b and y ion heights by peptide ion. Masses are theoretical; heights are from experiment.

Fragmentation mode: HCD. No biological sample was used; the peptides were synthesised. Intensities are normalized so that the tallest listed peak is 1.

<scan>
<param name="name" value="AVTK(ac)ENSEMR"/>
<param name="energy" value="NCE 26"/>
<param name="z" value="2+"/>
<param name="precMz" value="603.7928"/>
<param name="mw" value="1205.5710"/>
<mass>171.113 175.119 272.160 306.159 435.202 442.266 468.216 518.740 522.234 568.274 571.309 636.277 765.320 935.425 1036.473</mass>
<rel>0.23 0.04 0.18 0.09 0.04 0.03 0.14 1.00 0.08 0.06 0.04 0.26 0.53 0.23 0.55</rel>
<label>"b2" "y1" "b3" "y2" "y3" "b4" "y7++" "y8++" "y4" "y9++" "b5" "y5" "y6" "y7" "y8"</label>
</scan>

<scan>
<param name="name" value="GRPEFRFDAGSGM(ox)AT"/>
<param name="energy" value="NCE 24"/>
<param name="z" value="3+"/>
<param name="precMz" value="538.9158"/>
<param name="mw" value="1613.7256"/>
<mass>120.066 191.103 440.225 503.249 567.278 610.794 639.305 712.822 748.341</mass>
<rel>0.33 0.21 0.03 0.10 0.03 0.05 0.69 1.00 0.51</rel>
<label>"y1" "y2" "b4" "b8++" "b10++" "b11++" "b12++" "b13++" "b14++"</label>
</scan>

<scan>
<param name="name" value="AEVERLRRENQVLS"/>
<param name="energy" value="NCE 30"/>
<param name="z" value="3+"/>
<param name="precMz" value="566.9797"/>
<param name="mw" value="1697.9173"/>
<mass>106.050 740.903</mass>
<rel>0.50 1.00</rel>
<label>"y1" "b12++"</label>
</scan>

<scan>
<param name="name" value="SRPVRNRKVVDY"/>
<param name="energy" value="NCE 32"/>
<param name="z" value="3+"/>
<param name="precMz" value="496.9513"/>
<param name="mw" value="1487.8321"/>
<mass>182.081 244.140 297.108 298.685 433.757 497.805 596.873 623.357 654.386 893.484</mass>
<rel>0.43 0.14 0.29 0.14 0.21 0.14 0.14 1.00 0.14 0.07</rel>
<label>"y1" "b2" "y2" "b5++" "b7++" "b8++" "b10++" "y10++" "b11++" "y7"</label>
</scan>

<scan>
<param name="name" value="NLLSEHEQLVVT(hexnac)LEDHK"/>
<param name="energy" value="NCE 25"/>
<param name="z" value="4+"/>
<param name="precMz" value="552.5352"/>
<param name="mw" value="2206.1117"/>
<mass>147.113 228.134 284.172 341.218 399.199 412.201 476.230 528.241 532.772 582.306 631.841 641.325 951.453 1064.537 1163.605 1262.674</mass>
<rel>0.06 1.00 0.32 0.38 0.04 0.04 0.29 0.28 0.41 0.33 0.03 0.32 0.37 0.50 0.25 0.04</rel>
<label>"y1" "b2" "y2" "b3" "y3" "b7++" "b8++" "y4" "b9++" "b10++" "b11++" "y5" "b8" "b9" "b10" "b11"</label>
</scan>

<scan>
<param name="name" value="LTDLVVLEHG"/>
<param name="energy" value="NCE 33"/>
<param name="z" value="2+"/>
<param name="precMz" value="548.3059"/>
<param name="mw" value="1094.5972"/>
<mass>213.098 215.139 330.166 342.141 443.250 455.225 554.293 653.362 766.446 881.473 982.520</mass>
<rel>1.00 0.50 0.94 0.41 0.17 0.50 0.91 0.83 0.34 0.83 0.58</rel>
<label>"y2" "b2" "b3" "y3" "b4" "y4" "y5" "y6" "y7" "y8" "y9"</label>
</scan>

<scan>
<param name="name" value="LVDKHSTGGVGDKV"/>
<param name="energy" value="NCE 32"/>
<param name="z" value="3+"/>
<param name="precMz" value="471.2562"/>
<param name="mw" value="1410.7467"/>
<mass>118.086 213.160 246.181 297.174 328.187 340.690 361.208 418.230 448.235 478.743 497.769 517.298 542.791 574.320 583.794 600.304 631.341 647.841 649.839 680.373 732.389 819.421 895.463 956.480</mass>
<rel>0.13 0.36 0.33 0.04 0.06 0.03 0.06 0.38 0.03 0.42 0.05 0.06 0.26 0.12 0.23 1.00 0.38 0.05 0.75 0.04 0.18 0.37 0.05 0.27</rel>
<label>"y1" "b2" "y2" "b5++" "b3" "b6++" "y3" "y4" "b9++" "y10++" "b10++" "y5" "y11++" "y6" "b12++" "y12++" "y7" "b13++" "y13++" "b6" "y8" "y9" "b9" "y10"</label>
</scan>

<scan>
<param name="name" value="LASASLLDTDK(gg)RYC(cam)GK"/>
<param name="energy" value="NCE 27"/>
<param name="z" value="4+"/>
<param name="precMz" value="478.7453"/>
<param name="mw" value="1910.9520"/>
<mass>147.113 185.128 204.134 272.160 309.161 364.165 419.528 430.230 457.222 463.237 494.917 520.751 523.928 543.314 571.275 576.618 628.788 683.329 685.330 741.872 785.388 820.907 864.423 925.467</mass>
<rel>0.02 0.09 0.02 0.02 0.02 0.02 0.01 0.07 0.06 0.13 0.01 0.05 0.02 0.06 0.28 0.02 1.00 0.01 0.62 0.16 0.40 0.14 0.03 0.02</rel>
<label>"y1" "b2" "y2" "b3" "y6+++" "y3" "y9+++" "b5" "y10+++" "y6++" "y11+++" "y7++" "y12+++" "b6" "y8++" "y14+++" "y9++" "y5" "y10++" "y11++" "y12++" "y13++" "y14++" "y6"</label>
</scan>

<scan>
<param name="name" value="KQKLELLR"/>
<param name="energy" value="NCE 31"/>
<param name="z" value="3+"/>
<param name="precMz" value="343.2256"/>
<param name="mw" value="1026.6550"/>
<mass>175.119 201.147 257.161 288.203 385.256 386.258 401.287 450.287 530.330 627.382 643.414 771.509</mass>
<rel>0.57 0.03 0.16 0.80 0.05 0.12 1.00 0.04 0.86 0.02 0.76 0.05</rel>
<label>"y1" "y3++" "b2" "y2" "b3" "y6++" "y3" "y7++" "y4" "b5" "y5" "y6"</label>
</scan>

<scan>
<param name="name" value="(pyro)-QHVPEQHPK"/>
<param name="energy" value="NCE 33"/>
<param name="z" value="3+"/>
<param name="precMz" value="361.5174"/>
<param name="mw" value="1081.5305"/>
<mass>147.113 191.116 244.166 249.098 348.167 368.193 381.224 445.219 509.283 574.262 638.326 735.378</mass>
<rel>0.08 0.01 0.31 1.00 0.26 0.09 0.04 0.03 0.02 0.02 0.05 0.02</rel>
<label>"y1" "y3++" "y2" "b2" "b3" "y6++" "y3" "b4" "y4" "b5" "y5" "y6"</label>
</scan>

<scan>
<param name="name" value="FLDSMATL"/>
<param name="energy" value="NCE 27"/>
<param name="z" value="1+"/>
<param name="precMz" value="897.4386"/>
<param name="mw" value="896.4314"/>
<mass>261.160 304.187 376.187 435.227 463.219 594.259 665.296 766.344</mass>
<rel>0.56 0.20 1.00 0.25 0.82 0.45 0.79 0.47</rel>
<label>"b2" "y3" "b3" "y4" "b4" "b5" "b6" "b7"</label>
</scan>